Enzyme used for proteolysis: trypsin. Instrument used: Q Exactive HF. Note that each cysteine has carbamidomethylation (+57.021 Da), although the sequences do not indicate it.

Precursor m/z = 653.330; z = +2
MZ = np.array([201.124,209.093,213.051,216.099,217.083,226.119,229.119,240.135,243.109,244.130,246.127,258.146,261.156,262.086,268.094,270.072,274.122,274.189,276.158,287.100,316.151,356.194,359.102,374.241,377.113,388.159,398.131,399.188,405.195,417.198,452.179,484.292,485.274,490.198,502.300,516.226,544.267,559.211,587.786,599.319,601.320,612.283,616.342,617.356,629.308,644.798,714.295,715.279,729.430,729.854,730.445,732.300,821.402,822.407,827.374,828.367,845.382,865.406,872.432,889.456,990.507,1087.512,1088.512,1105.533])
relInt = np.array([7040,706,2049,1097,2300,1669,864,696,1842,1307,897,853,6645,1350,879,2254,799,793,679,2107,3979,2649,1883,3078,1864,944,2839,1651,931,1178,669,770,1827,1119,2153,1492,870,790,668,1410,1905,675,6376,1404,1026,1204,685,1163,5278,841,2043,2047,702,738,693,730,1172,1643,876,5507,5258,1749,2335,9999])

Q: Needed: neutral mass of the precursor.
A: 1304.645 Da, which is the difference m/z − 1.00728 multiplied by 2.

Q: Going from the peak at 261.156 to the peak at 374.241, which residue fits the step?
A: The distance between the peaks is 113.085, which fits the residue mass of leucine or isoleucine (L/I), 113.084.

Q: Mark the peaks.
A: {"b2": 201.12, "DT internal": 217.08, "LD internal": 229.12, "NQ internal": 243.11, "y2-NH3": 244.13, "CL-CO internal": 246.13, "y2": 261.16, "TC internal": 262.09, "CL internal": 274.12, "b3": 316.15, "LNQ internal": 356.19, "DTC-H2O internal": 359.10, "y3": 374.24, "DTC internal": 377.11, "b4-H2O": 399.19, "b4": 417.20, "y4-H2O": 484.29, "y4-NH3": 485.27, "LDTC internal": 490.20, "y4": 502.30, "CLNQ internal": 516.23, "y9-H2O²⁺": 544.27, "y5-NH3": 599.32, "y5": 616.34, "y6": 729.43, "y7-NH3": 872.43, "y7": 889.46, "y8": 990.51, "y9-NH3": 1088.51, "y9": 1105.53}

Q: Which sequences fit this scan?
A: SLDTCLNQINK
Match confidence: almost certain
Alternative assignments: none close

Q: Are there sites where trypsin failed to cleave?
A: Zero missed sites.

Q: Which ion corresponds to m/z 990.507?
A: m/z 990.507 is due to y8, that is, the last 8 residues (TCLNQINK), charge 1+.

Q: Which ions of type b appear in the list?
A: b2, b3 and b4.